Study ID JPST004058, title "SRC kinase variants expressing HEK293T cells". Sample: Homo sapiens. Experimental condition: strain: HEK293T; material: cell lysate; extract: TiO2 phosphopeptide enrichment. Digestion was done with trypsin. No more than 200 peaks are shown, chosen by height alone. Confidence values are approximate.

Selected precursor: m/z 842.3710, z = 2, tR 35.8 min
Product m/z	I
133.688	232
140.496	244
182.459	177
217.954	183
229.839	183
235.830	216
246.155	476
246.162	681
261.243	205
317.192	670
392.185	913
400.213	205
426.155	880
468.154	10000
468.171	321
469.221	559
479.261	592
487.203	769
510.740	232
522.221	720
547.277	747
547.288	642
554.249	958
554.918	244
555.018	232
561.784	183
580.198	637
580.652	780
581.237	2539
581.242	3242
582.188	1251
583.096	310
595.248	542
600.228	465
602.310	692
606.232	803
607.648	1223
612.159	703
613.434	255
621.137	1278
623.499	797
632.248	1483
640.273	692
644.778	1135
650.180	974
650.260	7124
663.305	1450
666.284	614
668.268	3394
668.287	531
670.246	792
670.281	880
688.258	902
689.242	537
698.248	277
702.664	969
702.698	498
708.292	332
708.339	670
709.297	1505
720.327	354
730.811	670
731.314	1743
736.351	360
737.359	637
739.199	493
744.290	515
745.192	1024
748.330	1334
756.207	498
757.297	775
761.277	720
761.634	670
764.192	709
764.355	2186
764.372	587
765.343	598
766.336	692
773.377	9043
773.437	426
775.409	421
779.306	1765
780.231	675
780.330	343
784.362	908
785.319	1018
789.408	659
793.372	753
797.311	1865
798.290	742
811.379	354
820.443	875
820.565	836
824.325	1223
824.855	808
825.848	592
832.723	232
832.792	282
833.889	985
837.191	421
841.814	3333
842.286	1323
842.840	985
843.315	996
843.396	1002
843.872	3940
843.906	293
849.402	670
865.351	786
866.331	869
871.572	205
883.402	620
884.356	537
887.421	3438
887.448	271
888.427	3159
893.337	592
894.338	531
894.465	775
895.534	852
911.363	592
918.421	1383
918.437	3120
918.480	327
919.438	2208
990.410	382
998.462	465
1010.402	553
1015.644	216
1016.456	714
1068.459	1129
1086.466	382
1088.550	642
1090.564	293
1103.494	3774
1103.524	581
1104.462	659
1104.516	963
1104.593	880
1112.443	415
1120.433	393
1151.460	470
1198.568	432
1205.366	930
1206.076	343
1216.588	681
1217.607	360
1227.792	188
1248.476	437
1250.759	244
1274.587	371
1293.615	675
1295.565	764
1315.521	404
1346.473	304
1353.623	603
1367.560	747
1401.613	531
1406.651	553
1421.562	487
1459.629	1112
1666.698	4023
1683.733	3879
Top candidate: (-17.03)-QIY(+79.97)LSENPEETAAR, high
Mods: cyclisation to pyroglutamate on the N-terminus and phosphorylation on Y3
Precursor mass error: +5.1 ppm
Cleavages seen: 9 of 13
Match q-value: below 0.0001
Protein's organism: Homo sapiens
Fragment matches: 246.155 y2 | 317.192 y3 | 468.154 b3 | 547.288 y5 | 581.237 b4 | 640.273 a5 | 650.260 b5-H2O | 668.268 b5 | 773.377 y7 | 779.306 b6-H2O | 793.372 parent-H3PO4^2 | 797.311 b6 | 887.421 y8 | 888.427 y8 isotope | 893.337 b7-H2O | 894.338 b7-H2O isotope | 911.363 b7 | 990.410 b8-H2O | 998.462 y9-H2O | 1016.456 y9 | 1086.466 y10-NH3 | 1103.494 y10 | 1120.433 b9-NH3 | 1198.568 y11-H2O | 1216.588 y11 | 1248.476 b10-H2O | 1367.560 b11 | 1421.562 b12-NH3 | 1459.629 y12 | 1683.733 parent